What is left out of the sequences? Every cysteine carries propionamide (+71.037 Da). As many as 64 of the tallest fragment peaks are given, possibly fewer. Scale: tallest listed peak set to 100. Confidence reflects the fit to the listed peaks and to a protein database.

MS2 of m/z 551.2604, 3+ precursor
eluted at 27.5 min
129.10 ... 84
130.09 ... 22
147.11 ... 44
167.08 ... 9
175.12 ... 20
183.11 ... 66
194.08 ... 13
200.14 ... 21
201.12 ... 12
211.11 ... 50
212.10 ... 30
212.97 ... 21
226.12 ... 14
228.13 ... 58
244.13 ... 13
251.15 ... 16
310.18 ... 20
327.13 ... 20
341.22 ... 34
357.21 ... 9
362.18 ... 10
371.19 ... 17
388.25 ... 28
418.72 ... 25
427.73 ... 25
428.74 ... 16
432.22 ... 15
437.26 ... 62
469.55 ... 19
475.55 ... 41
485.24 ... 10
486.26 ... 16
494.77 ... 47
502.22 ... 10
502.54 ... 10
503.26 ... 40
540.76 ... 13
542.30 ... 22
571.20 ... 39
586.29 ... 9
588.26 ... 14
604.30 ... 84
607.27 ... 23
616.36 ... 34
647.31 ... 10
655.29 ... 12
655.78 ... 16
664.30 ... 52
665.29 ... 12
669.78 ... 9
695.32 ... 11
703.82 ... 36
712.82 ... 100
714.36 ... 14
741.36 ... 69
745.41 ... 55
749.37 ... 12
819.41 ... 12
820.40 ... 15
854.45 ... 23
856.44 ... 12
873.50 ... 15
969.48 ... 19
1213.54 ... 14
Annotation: y12++ 712.82, y5 604.30, y6 741.36, b2 228.13, y11++ 664.30, b2-NH3 211.11, y4 503.26, internal PNDED 571.20, y12-H2O++ 703.82, internal NP 212.10, y7-H2O++ 418.72, y7++ 427.73, y10++ 607.27, y7 854.45, a2 200.14, internal PND 327.13, y1 175.12, y8 969.48, y6++ 371.19, y11-NH3++ 655.78, internal IH 251.15, y3 432.22, y10 1213.54, y9-H2O++ 540.76, y11-H2O++ 655.29, b6-H2O 665.29, y8++ 485.24, y6-H2O++ 362.18, y5-H2O 586.29
Best candidate: LNPNDEDIHTANE[Methyl]R
How sure: 90%
Calculated mass: 1650.7598 Da
Matched intensity: 51%
Bond coverage: 10 of 13
Organism: Bos taurus
Order not fixed by the main ion series: L1-N2, D5-E6, N12-E13

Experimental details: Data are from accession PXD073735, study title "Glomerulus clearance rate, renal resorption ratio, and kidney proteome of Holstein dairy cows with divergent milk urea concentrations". Taxon: Bos taurus. For digestion, trypsin was used. The mass spectrometer used for acquisition was Q Exactive HF.